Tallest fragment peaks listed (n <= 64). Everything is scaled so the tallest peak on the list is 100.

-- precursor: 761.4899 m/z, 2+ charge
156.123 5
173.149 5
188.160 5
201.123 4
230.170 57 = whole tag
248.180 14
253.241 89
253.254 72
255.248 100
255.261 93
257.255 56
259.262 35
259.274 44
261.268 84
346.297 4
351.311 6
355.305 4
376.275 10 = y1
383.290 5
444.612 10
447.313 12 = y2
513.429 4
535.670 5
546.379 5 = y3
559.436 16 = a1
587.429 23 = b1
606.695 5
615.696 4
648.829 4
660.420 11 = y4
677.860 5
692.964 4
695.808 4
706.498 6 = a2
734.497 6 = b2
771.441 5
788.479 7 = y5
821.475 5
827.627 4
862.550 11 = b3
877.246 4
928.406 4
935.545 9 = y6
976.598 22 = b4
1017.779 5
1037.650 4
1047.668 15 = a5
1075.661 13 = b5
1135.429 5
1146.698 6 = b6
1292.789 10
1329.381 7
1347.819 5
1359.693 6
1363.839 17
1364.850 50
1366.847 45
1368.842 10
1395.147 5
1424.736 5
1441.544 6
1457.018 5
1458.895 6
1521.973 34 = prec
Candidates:
#1 (+229.16)-K(+229.16)FQNVAK(+229.16)	good, 90%
Modifications: a TMT 6/10/11-plex tag on the N-terminus, a TMT 6/10/11-plex tag on K1 and a TMT 6/10/11-plex tag on K7 | Calculated monoisotopic mass: 1520.9647 Da | Error: +0.3 ppm | Bond coverage: 6 of 6 | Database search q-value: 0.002 | Measured neutral mass: 1520.965 Da | Residues the ladder does not order: none

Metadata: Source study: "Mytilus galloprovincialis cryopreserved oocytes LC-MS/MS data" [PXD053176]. Taxon: Mytilus galloprovincialis. The sample: material: oocytes; multiplexed conditions: seawater control, DMSO 1.5 M, ethylene glycol 1.5 M, each cryoprotectant with flash freezing or monitored slow freezing; fraction: 8. Protease: trypsin. Acquisition was done on LTQ Orbitrap Elite.